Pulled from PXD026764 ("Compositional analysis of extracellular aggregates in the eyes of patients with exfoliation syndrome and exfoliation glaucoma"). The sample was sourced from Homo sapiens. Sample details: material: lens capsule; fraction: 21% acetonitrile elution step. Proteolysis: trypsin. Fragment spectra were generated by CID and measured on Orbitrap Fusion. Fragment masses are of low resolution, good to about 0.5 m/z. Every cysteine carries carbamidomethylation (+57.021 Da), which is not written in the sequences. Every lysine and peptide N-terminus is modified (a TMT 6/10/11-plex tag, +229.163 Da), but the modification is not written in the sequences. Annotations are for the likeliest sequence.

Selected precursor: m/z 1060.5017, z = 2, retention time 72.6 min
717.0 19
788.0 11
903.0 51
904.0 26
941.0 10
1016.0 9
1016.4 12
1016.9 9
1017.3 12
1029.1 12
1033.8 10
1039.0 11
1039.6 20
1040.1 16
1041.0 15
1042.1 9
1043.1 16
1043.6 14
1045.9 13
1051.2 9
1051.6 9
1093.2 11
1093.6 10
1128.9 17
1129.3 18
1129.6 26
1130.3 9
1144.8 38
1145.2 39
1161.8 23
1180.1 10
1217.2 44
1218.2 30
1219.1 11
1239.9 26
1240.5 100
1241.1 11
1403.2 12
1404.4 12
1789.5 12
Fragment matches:
y8 941.0
y10 +LY 1217.2
y12 +AD 1403.2
b4 717.0
b5 +A 788.0
b6 +D 903.0
b7 +L 1016.4
y15 or b13 1789.5
precursor-H2O 2+ 1051.2
b6 13C 904.0
y10 13C 1218.2
y12 13C 1404.4
Best candidate: TWAEADLYCSEFSVGR - 0.90
Molecular formula: C91[13C]4H139N22[15N]O30S
Calculated monoisotopic mass: 2118.9883 Da
Precursor error: +0.2 ppm
Matched intensity: 32%
Bonds covered: 5 of 15
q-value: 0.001
Protein: C-type lectin domain family 19 member A (CLEC19A, Q6UXS0)
Location: 60-75
Taxon: Homo sapiens
Precursor neutral mass: 2118.989 Da